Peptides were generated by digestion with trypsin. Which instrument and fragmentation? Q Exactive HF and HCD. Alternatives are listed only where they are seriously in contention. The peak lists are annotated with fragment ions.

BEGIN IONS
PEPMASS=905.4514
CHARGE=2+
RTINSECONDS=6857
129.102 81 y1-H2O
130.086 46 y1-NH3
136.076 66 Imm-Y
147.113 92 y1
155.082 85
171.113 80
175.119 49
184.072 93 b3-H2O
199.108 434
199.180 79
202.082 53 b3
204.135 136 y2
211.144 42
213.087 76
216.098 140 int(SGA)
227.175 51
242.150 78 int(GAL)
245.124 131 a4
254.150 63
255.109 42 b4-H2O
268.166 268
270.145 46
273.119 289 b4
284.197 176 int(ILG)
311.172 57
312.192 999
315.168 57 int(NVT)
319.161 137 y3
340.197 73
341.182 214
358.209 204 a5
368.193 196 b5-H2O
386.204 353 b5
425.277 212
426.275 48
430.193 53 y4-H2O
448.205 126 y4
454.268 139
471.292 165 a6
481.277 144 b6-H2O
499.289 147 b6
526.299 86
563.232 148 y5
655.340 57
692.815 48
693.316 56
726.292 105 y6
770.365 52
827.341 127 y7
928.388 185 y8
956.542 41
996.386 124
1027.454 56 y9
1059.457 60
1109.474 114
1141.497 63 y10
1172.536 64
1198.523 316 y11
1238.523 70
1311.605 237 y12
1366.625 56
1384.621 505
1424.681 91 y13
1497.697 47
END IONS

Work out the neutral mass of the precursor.
1808.888 Da, the result of (m/z minus 1.00728) times 2.

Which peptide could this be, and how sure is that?
GSGALILGNVTTYDEN[+0.9840]GK (confident, 99%)

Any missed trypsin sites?
No missed cleavages.

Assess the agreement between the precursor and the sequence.
By calculation the m/z is 905.4469, which means an error of +5.0 ppm.

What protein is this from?
MaoC-like domain-containing protein (maoc-1, Q19058, Caenorhabditis elegans), residues 110 to 127.

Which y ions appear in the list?
y1, y2, y3, y4, y5, y6, y7, y8, y9, y10, y11, y12 and y13.